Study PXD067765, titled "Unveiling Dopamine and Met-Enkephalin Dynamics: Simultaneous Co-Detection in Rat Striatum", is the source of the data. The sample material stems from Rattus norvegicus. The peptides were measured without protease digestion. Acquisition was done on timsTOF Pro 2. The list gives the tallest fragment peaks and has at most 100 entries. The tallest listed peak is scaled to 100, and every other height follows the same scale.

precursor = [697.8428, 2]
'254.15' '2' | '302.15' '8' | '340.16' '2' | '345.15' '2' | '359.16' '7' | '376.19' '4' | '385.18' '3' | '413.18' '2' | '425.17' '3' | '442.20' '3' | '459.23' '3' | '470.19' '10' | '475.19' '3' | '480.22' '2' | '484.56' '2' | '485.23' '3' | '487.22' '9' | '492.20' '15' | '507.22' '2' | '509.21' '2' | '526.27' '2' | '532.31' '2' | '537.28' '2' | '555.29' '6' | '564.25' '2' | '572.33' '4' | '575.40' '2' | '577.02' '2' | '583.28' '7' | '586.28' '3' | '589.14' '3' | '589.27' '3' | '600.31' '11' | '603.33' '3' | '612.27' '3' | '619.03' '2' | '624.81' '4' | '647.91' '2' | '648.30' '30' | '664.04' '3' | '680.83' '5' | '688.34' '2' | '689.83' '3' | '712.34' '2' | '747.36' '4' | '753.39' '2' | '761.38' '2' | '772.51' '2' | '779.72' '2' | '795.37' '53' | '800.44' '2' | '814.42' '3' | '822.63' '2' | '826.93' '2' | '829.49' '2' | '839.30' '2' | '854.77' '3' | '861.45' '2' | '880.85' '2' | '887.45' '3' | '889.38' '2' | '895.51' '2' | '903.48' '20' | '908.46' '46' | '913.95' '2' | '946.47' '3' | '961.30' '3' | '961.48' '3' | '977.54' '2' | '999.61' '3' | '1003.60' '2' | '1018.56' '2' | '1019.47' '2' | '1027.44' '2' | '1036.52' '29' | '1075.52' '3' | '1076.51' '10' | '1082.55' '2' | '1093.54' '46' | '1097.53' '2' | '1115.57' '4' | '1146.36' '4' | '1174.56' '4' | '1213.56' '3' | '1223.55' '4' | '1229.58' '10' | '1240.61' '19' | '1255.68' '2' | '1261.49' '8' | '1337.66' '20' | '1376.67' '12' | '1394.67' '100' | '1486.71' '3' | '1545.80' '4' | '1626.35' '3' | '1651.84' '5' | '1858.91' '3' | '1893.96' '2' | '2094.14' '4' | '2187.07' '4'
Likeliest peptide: GPFGQIFRPDNF
Reliability: low
Could also be: GPFGQLFRPDNF - low
Measured neutral mass: 1393.671 Da
Fragment annotation, taking the likeliest candidate: 302.15 -> b3; 359.16 -> b4; 459.23 -> a5; 470.19 -> b5-NH3; 475.19 -> y4-NH3; 487.22 -> b5; 492.20 -> y4; 583.28 -> b6-NH3; 600.31 -> b6; 612.27 -> y10-NH3++; 648.30 -> y5; 747.36 -> b7; 795.37 -> y6; 903.48 -> b8; 908.46 -> y7; 1019.47 -> y8-NH3; 1036.52 -> y8; 1075.52 -> y9-H2O; 1076.51 -> y9-NH3; 1093.54 -> y9; 1097.53 -> b10-H2O; 1115.57 -> b10; 1223.55 -> y10-NH3; 1229.58 -> b11; 1240.61 -> y10; 1337.66 -> y11; 1394.67 -> precursor